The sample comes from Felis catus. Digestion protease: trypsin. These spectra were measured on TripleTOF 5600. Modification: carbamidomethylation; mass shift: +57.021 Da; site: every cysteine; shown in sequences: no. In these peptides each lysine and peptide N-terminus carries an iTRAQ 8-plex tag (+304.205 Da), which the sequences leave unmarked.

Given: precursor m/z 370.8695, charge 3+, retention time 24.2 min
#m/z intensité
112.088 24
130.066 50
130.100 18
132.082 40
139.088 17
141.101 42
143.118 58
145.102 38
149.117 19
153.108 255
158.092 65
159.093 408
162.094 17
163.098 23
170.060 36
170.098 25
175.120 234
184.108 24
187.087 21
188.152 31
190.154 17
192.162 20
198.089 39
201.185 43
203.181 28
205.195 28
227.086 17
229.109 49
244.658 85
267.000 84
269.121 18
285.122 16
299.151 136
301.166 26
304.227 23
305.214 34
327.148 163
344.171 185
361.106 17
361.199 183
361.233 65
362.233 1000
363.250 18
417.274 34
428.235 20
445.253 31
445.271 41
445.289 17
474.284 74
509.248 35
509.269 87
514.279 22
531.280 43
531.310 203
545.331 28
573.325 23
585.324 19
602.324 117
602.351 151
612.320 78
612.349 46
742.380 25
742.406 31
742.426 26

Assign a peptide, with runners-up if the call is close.
- GM[Oxidation]AGIWR, very strong, 99%

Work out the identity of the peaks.
mz,ion
112.088,R-NH3 immonium
158.092,y1-NH3
159.093,W immonium
175.120,y1
305.214,intact tag
344.171,y2-NH3
361.199,y2
362.233,b1
445.271,b2-CH4SO
474.284,y3
509.269,b2
514.279,y4-NH3
531.310,y4
585.324,y5-NH3
602.351,y5

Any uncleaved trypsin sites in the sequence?
No missed cleavages.

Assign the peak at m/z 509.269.
The peak at m/z 509.269 is assigned to b2, which represents the first 2 residues (GM), charge 1+.

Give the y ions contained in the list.
y1, y2, y3, y4 and y5.